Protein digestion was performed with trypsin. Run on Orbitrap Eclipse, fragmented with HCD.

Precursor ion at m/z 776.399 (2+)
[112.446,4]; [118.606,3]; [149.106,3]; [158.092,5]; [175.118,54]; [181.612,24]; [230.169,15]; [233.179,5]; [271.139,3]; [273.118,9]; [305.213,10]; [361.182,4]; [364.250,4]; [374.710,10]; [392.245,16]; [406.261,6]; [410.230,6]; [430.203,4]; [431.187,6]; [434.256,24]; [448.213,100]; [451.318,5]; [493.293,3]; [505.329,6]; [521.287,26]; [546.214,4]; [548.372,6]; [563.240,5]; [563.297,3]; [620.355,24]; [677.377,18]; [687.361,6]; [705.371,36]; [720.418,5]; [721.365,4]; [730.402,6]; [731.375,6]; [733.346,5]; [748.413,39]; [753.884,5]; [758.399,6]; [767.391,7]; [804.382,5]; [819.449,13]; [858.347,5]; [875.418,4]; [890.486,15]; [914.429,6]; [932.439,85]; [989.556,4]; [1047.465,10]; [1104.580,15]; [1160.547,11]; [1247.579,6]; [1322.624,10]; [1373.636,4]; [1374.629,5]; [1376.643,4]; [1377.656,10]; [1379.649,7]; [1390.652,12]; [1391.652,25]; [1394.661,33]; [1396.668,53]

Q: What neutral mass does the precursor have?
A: 1550.783 Da = 2 × (m/z − 1.00728).

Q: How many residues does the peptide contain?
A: Length: 13 residues.

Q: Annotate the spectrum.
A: 175.118 -> y1 +R | 361.182 -> y3 +AD | 448.213 -> y4 +S | 563.240 -> y5 +D | 733.346 -> y7 +AV | 804.382 -> y8 +A | 875.418 -> y9 +A | 932.439 -> y10 +G | 1047.465 -> y11 +D | 1160.547 -> y12 +L | 392.245 -> b1 +[TMTpro]-S | 505.329 -> b2 +L | 620.355 -> b3 +D | 677.377 -> b4 +G | 748.413 -> b5 +A | 819.449 -> b6 +A | 890.486 -> b7 +A | 989.556 -> b8 +V | 1104.580 -> b9 +D | 158.092 -> y1-17 | 273.118 -> y2-17 | 430.203 -> y4-18 | 431.187 -> y4-17 | 546.214 -> y5-17 | 914.429 -> y10-18 | 730.402 -> b5-18 | 364.250 -> a1 | 720.418 -> a5 | 767.391 -> parent-18^2 | 271.139 -> internal-GAAA | 305.213 -> intact tag

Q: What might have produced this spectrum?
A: [TMTpro]-SLDGAAAVDSADR
Probability: 99%